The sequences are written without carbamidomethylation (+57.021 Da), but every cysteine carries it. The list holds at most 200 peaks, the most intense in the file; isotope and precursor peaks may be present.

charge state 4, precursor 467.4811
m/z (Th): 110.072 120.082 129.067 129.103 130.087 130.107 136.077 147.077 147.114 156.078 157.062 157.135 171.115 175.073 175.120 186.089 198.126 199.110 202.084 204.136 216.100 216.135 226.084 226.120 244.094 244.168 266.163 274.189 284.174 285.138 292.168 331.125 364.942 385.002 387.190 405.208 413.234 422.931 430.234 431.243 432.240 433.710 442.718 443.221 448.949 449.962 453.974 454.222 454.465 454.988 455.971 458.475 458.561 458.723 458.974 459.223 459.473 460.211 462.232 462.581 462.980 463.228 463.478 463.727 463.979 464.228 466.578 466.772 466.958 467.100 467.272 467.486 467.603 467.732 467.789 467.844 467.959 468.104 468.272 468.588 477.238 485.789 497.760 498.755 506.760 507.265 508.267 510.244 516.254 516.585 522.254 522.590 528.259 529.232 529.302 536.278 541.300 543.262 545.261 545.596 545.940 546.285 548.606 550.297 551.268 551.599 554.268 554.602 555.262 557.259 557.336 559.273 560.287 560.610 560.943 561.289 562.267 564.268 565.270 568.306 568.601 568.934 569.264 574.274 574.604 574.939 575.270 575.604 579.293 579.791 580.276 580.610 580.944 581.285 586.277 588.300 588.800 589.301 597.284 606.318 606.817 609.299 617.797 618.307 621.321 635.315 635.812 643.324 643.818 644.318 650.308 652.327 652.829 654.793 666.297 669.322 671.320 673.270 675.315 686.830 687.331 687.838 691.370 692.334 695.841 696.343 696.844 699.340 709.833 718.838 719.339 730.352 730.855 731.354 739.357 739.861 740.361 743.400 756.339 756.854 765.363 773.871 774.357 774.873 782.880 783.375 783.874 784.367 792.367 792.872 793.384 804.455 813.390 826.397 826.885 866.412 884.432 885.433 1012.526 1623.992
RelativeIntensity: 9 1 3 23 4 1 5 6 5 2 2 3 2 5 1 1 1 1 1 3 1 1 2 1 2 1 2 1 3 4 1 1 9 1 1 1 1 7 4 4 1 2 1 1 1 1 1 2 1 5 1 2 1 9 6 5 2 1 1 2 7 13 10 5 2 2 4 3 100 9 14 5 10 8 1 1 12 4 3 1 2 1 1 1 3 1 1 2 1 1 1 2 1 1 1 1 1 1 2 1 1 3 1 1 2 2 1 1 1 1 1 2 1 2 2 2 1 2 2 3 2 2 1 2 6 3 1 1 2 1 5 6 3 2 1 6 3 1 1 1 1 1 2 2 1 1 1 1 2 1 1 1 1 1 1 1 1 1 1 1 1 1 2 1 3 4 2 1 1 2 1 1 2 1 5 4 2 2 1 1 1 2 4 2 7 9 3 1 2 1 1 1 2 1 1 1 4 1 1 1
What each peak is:
mz,ion
147.114,y1 +K
284.174,y2 +H
431.243,y3 +F
568.306,y4 +H
699.340,y5 +M
813.390,y6 +N
884.432,y7 +A
442.718,y7²⁺
1012.526,y8 +K
506.760,y8²⁺
588.300,y9²⁺ +Y
652.327,y10²⁺ +Q
695.841,y11²⁺ +S
739.357,y12²⁺ +S
782.880,y13²⁺ +S
522.254,y13³⁺
826.397,y14²⁺ +S
551.268,y14³⁺
580.276,y15³⁺ +S
216.135,b2 +KS
477.238,b5 +SSS
564.268,b6 +S
692.334,b7 +Q
650.308,b12²⁺
718.838,b13²⁺ +H
792.367,b14²⁺ +F
574.274,b15³⁺ +H
129.103,y1-H2O
130.087,y1-NH3
266.163,y2-H2O
413.234,y3-H2O
550.297,y4-H2O
643.818,y10-NH3²⁺
686.830,y11-H2O²⁺
687.331,y11-NH3²⁺
730.352,y12-H2O²⁺
730.855,y12-NH3²⁺
773.871,y13-H2O²⁺
774.357,y13-NH3²⁺
198.126,b2-H2O
199.110,b2-NH3
460.211,b5-NH3
709.833,b13-H2O²⁺
783.375,b14-H2O²⁺
462.980,precursor-H2O⁴⁺
463.228,precursor-NH3⁴⁺
467.486,precursor⁴⁺
110.072,immonium H
120.082,immonium F
136.077,immonium Y
130.107,y1-H2O isotope
443.221,y7²⁺ isotope
463.478,precursor-NH3⁴⁺ isotope
463.727,precursor-NH3⁴⁺ 2nd isotope
463.979,precursor-NH3⁴⁺ 3rd isotope
467.732,precursor⁴⁺ isotope
507.265,y8²⁺ isotope
522.590,y13³⁺ isotope
551.599,y14³⁺ isotope
580.610,y15³⁺ isotope
580.944,y15³⁺ 2nd isotope
588.800,y9²⁺ isotope
589.301,y9²⁺ 2nd isotope
644.318,y10-NH3²⁺ isotope
687.838,y11-NH3²⁺ isotope
696.343,y11²⁺ isotope
696.844,y11²⁺ 2nd isotope
719.339,b13²⁺ isotope
731.354,y12-NH3²⁺ isotope
739.861,y12²⁺ isotope
740.361,y12²⁺ 2nd isotope
783.874,b14-H2O²⁺ isotope
792.872,b14²⁺ isotope
885.433,y7 isotope
Call: KSSSSSQYKANMHFHK, probability 99%
Chemical formula: C80H123N25O25S; Theoretical neutral mass: 1865.8843 Da; Protein's organism: Homo sapiens; Observed mass: 1865.895 Da

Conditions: The analysed material came from Homo sapiens. Protease used: trypsin. Dissociation method: HCD.